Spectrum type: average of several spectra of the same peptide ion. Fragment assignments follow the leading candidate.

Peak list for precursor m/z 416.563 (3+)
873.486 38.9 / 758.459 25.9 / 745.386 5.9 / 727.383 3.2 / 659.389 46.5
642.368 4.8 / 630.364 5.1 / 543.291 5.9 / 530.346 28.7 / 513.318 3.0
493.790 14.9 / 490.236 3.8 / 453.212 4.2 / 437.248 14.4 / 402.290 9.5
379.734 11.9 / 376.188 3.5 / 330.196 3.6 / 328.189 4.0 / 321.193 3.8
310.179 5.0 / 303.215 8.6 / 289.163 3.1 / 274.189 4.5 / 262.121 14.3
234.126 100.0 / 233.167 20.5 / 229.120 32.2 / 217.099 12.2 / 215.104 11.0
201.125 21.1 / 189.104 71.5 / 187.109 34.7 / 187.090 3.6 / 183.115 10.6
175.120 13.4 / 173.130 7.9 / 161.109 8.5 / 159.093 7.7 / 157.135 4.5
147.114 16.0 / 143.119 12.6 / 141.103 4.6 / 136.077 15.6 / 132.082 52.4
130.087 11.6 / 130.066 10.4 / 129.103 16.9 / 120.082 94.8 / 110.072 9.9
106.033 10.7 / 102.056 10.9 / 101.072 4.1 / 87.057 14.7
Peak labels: {"y(1) +K": 147.114, "y(2) +R": 303.215, "y(3) +V": 402.290, "y(4) +Q": 530.346, "y(5) +E": 659.389, "y(5)^2": 330.196, "y(6) +V": 758.459, "y(6)^2": 379.734, "y(7) +D": 873.486, "y(7)^2": 437.248, "y(8)^2 +I": 493.790, "b(2) +(+57.02)-GF": 262.121, "b(4) +ID": 490.236, "y(1)-H2O": 129.103, "y(1)-NH3": 130.087, "y(4)-NH3": 513.318, "y(5)-NH3": 642.368, "y(5)-H2O^2": 321.193, "a(1)": 87.057, "a(2)": 234.126, "internal-DV-CO": 187.109, "internal-ID-CO": 201.125, "internal-DV": 215.104, "internal-ID": 229.120, "internal-IDV": 328.189, "internal-FID": 376.188, "imm Q": 101.072, "imm E": 102.056, "imm F": 120.082}
Proposed peptide: (+57.02)-GFIDVEQVRK - near certain, 99%
PTMs: carbamidomethylation on the N-terminus | Molecular formula: C55H90N16O17

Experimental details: The sample originates from Escherichia coli. Fragmentation by HCD.